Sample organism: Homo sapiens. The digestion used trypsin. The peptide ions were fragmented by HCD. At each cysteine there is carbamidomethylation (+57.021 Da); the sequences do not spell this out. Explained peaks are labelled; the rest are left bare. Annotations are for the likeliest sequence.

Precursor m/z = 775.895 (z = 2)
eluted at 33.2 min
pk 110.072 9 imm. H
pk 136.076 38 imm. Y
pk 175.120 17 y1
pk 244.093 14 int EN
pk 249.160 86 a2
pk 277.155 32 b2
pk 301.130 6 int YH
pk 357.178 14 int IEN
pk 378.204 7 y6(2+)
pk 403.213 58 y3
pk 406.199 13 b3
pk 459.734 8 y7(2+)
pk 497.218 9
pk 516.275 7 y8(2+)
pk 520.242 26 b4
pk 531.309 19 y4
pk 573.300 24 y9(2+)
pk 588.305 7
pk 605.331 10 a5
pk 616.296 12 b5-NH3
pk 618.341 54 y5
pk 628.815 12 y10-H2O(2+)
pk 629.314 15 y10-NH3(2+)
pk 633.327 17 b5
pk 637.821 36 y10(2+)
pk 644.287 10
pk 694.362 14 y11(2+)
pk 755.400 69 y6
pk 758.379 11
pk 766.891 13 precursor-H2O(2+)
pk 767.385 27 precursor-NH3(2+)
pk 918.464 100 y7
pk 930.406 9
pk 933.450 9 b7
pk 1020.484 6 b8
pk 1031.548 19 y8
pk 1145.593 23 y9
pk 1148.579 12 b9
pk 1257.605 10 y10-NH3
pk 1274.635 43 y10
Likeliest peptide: YIENIYHSKPMR [very high, 99%]
Modified residues: none | Share of listed intensity explained: 95% | Cleavages seen: 10 of 11 | Protein's organism: Homo sapiens | Neutral mass: 1549.775 Da | Residues whose order the peaks leave open: P10-M11